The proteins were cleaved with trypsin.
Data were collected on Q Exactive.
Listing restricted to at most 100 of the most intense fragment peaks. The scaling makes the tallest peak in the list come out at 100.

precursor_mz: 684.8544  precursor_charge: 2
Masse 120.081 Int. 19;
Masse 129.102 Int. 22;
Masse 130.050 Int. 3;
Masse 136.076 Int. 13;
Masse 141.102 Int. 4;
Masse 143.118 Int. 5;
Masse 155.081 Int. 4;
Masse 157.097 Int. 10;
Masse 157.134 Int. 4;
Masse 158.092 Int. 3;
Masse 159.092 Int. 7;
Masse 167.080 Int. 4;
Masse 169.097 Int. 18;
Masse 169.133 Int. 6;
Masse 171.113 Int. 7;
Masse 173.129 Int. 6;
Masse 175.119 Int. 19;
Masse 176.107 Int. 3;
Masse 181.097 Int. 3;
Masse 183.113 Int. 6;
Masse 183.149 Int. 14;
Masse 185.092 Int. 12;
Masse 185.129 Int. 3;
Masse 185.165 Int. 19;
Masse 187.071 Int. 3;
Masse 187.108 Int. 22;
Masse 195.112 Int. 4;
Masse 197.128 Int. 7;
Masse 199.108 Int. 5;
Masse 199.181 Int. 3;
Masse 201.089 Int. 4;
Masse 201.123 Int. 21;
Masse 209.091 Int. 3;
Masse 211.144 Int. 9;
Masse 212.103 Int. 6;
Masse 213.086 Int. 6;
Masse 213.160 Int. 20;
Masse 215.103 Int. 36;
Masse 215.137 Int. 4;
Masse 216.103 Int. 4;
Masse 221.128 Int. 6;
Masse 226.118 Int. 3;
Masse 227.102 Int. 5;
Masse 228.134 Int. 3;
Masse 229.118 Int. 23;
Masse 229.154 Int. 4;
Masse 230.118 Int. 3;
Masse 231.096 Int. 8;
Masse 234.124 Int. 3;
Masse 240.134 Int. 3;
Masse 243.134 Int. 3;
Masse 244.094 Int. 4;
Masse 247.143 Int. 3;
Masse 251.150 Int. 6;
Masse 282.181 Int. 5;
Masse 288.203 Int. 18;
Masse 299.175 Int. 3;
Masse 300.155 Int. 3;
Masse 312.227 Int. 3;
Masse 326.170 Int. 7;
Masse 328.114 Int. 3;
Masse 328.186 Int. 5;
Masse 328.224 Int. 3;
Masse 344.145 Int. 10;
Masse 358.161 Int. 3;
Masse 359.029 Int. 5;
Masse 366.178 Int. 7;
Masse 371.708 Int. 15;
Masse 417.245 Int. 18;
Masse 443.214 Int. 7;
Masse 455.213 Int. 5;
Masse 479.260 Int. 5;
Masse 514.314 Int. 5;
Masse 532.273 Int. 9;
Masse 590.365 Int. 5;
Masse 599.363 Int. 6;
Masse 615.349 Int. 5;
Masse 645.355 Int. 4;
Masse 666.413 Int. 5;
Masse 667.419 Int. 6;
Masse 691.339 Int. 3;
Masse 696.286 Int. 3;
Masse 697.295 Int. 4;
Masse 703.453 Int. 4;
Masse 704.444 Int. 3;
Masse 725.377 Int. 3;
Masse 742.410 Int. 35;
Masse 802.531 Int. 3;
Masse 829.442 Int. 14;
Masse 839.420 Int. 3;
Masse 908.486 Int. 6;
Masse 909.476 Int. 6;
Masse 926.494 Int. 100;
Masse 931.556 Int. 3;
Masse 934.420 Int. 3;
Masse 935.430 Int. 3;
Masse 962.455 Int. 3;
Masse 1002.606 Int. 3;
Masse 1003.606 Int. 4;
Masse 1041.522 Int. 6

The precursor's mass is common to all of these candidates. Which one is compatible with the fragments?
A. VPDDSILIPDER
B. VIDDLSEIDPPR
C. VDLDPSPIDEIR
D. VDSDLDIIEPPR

C fits best. Matches (b and y ions) = 4 for A, 6 for B, 13 for C and 2 for D.

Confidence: 99%
Ion assignments: y1 at 175.119, y2 at 288.203, y3 at 417.245, y4 at 532.273, y5 at 645.355, y6 at 742.410, y6^2 at 371.708, y7 at 829.442, y8 at 926.494, y9 at 1041.522, b2 at 215.103, b3 at 328.186, b4 at 443.214, y1-NH3 at 158.092, y6-NH3 at 725.377, y8-H2O at 908.486, y8-NH3 at 909.476, a2 at 187.108, internal-LDP at 326.170, internal-DLD at 344.145, internal-IDE at 358.161, internal-PIDE at 455.213